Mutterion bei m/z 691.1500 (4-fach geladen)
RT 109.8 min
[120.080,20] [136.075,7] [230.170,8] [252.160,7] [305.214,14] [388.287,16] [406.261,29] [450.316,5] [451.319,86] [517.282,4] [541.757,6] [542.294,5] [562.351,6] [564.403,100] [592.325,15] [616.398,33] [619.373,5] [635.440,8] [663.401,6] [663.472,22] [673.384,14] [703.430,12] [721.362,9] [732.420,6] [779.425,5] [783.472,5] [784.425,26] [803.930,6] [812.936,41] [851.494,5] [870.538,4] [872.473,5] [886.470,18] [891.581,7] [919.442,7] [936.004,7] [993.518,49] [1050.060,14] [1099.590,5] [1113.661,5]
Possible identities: {"(tmtpro)-TPISSDDDK(tmtpro)GFVDLVIK(tmtpro)": 0.99}
Modifications: a TMTpro tag on the N-terminus, a TMTpro tag on K9 and a TMTpro tag on K17
Molecular formula: C106[13C]21H208N22[15N]6O38
Error: -0.8 ppm
Share of listed intensity explained: 75%
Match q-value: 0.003
Source protein: NADH-cytochrome b5 reductase 3 (CYB5R3, P00387)
Protein's organism: Homo sapiens
Termini: one end was not made by the enzyme
Residues the ladder does not order: P2-I3, S5-K9
Ions assigned: [(451.319, "y1+"), (564.403, "y2+"), (663.472, "y3+"), (891.581, "y5+"), (406.261, "b1+"), (616.398, "b3+"), (703.430, "b4+"), (784.425, "b9++"), (812.936, "b10++"), (886.470, "b11++"), (936.004, "b12++"), (993.518, "b13++"), (1050.060, "b14++"), (1099.590, "b15++"), (803.930, "b10-H2O++"), (120.080, "imm(F)"), (305.214, "intact tag")]

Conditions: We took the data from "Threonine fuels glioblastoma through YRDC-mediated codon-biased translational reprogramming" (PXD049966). This one is from Homo sapiens. The study asks how threonine and the tRNA t6A-modifying enzyme YRDC support elevated translation in glioblastoma stem cells. Proteomes of patient-derived glioblastoma stem cells grown in control or threonine-altered medium were compared using multiplexed TMTpro labelling. The digestion used trypsin. MS/MS on Orbitrap Fusion Lumos, fragmentation by HCD.